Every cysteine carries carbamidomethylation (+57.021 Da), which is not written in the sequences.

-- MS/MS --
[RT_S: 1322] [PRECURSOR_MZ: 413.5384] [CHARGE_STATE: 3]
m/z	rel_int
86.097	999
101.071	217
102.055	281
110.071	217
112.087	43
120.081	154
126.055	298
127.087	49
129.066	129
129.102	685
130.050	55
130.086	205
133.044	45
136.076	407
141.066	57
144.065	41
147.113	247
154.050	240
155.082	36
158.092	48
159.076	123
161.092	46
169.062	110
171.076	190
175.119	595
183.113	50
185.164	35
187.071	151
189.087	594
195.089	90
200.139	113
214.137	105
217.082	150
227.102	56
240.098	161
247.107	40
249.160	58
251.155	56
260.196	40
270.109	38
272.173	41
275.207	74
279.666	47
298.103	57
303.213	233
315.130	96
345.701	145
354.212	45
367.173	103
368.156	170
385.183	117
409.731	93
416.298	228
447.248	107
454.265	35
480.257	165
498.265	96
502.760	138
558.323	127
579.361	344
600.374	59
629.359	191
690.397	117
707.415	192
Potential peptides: {"SEEGEQYIKR": 0.99}
Formula: C52H83N15O20 | Protein: Protein sleepless (DPMN_131817, A0A9D4JBI7) | Location: 184-193 | Measured neutral mass: 1237.593 Da | Residues the ladder does not order: S1-E2, G4-E5
Ion assignments: 86.097: imm. L/I | 101.071: imm. Q | 102.055: imm. E | 112.087: imm. R-NH3 | 136.076: imm. Y | 158.092: y1-NH3 | 159.076: internal EG-CO | 169.062: internal EG-H2O | 175.119: y1 | 187.071: internal EG | 189.087: a2 | 200.139: y3-NH3^2 | 217.082: b2 | 303.213: y2 | 315.130: internal GEQ | 345.701: y5-NH3^2 | 354.212: y5^2 | 409.731: y6-H2O^2 | 416.298: y3 | 447.248: y7^2 | 502.760: y8-H2O^2 | 579.361: y4 | 690.397: y5-NH3 | 707.415: y5

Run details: Organism of origin: Dreissena polymorpha. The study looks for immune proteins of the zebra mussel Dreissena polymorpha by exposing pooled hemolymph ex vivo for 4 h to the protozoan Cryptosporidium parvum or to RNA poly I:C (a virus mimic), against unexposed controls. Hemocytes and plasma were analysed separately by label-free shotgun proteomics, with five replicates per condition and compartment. Cleavage enzyme: trypsin. Measurements were performed with Q Exactive HF as the instrument.